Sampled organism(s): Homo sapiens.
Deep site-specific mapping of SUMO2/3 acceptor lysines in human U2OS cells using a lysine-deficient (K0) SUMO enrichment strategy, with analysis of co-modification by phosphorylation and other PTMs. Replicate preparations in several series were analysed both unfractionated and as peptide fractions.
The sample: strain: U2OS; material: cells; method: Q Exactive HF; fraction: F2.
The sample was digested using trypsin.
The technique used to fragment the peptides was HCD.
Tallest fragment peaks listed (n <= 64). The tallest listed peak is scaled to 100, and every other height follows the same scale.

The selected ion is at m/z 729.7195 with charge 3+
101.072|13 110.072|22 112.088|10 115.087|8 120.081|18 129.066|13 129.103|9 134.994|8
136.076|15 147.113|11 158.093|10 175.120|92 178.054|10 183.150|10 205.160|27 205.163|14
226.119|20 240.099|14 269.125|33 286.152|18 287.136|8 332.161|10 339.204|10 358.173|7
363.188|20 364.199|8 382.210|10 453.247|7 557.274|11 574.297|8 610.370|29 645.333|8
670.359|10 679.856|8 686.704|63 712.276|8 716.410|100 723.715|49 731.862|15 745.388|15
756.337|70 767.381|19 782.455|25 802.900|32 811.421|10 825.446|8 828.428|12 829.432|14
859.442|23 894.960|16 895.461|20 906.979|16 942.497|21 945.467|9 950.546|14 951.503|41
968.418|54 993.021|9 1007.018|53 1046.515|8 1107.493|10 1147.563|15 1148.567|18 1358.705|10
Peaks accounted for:
101.072  internal-AG-CO
112.088  immonium R-NH3
129.066  internal-AG
136.076  immonium Y
158.093  y1-NH3
175.120  y1
226.119  internal-AGP
269.125  b2-NH3
286.152  b2
287.136  y2-NH3
339.204  internal-GPAL
358.173  y3-NH3
382.210  b3-NH3
453.247  b4-NH3
610.370  b12++
686.704  y19+++
716.410  b14++
723.715  parent-H2O+++
731.862  y13++
756.337  y6
767.381  y14++
782.455  b8
802.900  y15++
825.446  b16++
859.442  y16++
894.960  y17++
895.461  y17++ iso1
906.979  b17++
942.497  b18++
950.546  b10
951.503  y18++
968.418  y8
1007.018  b19++
1107.493  y9-NH3
Peptide: ERLALAAGPALRPDMSYAER, 99%
Elemental formula: C94H155N29O29S; Calculated monoisotopic mass: 2186.1266 Da; Error: +4.6 ppm; Organism: Homo sapiens; Precursor neutral mass: 2186.137 Da; Residues whose order the peaks leave open: P9-A10, L11-R12, P13-D14, M15-S16